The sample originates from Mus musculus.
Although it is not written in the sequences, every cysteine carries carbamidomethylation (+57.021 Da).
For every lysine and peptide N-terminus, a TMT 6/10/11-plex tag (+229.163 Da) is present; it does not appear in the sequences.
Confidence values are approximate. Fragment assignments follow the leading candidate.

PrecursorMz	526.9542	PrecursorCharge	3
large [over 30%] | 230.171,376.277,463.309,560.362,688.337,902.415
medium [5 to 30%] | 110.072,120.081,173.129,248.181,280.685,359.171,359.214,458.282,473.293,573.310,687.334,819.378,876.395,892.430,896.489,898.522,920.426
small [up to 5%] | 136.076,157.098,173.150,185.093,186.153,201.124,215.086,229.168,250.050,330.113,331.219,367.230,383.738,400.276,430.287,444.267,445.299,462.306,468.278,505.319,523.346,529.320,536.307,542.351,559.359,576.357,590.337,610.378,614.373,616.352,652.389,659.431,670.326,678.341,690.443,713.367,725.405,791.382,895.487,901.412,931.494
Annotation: y1+ +K at 376.277, y2+ +S at 463.309, y3+ +P at 560.362, y3++ at 280.685, y4+ +V at 659.431, b1+ +E at 359.214, b2+ +V at 458.282, b3+ +D at 573.310, b4+ +N[Deamidated] at 688.337, b5+ +M at 819.378, b6+ +T at 920.426, y2-H2O+ at 445.299, y3-H2O+ at 542.351, b4-H2O+ at 670.326, b6-H2O+ at 902.415, a1+ at 331.219, a2+ at 430.287, a5+ at 791.382, a6+ at 892.430, int(PS-CO) at 157.098, int(TV-CO) at 173.129, int(PS) at 185.093, int(TV) at 201.124, whole tag at 230.171
Call: EVDN[Deamidated]MTVPSK (0.99)
PTMs: deamidation on N4 | Formula: C62[13C]8H117N13[15N]2O23S | Mass error: +2.0 ppm | Share of listed intensity explained: 79% | Bonds covered: 9 of 9 | Protein: Solute carrier family 12 member 6 (Slc12a6, Q924N4) | Protein's organism: Mus musculus | Measured neutral mass: 1577.841 Da